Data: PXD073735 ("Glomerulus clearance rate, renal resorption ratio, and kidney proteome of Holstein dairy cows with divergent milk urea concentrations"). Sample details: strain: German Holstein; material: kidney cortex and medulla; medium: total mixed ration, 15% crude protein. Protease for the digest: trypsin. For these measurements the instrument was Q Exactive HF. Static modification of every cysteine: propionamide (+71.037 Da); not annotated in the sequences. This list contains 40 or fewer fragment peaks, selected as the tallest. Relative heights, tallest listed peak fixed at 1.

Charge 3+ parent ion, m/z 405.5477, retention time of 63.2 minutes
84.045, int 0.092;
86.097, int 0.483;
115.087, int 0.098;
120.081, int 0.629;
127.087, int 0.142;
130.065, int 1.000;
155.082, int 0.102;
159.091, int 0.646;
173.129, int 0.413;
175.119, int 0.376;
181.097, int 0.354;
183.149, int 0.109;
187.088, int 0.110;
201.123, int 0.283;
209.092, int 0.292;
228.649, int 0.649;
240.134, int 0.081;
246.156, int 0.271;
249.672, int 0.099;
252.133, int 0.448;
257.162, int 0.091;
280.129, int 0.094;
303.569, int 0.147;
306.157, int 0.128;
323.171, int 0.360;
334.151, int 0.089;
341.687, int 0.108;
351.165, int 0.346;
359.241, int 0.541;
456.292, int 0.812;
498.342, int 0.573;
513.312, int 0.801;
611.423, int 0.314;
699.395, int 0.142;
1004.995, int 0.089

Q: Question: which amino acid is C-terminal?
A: R, that is, arginine.

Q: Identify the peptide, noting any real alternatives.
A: EPAAFWGPLAR
Estimated probability: 0.99
Not ruled out: none

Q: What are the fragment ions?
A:
| m/z | ion |
|---|---|
| 456.292 | y4 |
| 513.312 | y5 |
| 228.649 | y4++ |
| 159.091 | immonium W |
| 120.081 | immonium F |
| 359.241 | y3 |
| 86.097 | immonium L/I |
| 175.119 | y1 |
| 351.165 | b4-H2O |
| 209.092 | b2-H2O |
| 246.156 | y2 |
| 127.087 | GP-CO internal |
| 699.395 | y6 |
| 341.687 | y6-NH3++ |
| 155.082 | GP internal |
| 280.129 | b3-H2O |
| 84.045 | immonium E-H2O |
| 257.162 | y5++ |
| 240.134 | PAA internal |

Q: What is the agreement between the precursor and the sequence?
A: The m/z should be 405.5487 in theory, so the error is -2.6 ppm.

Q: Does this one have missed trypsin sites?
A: No, none.

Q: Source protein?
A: Acetyl-coenzyme A synthetase (ACSS1, A4FUC5), residues 54 to 64 (shared; other genes: 1).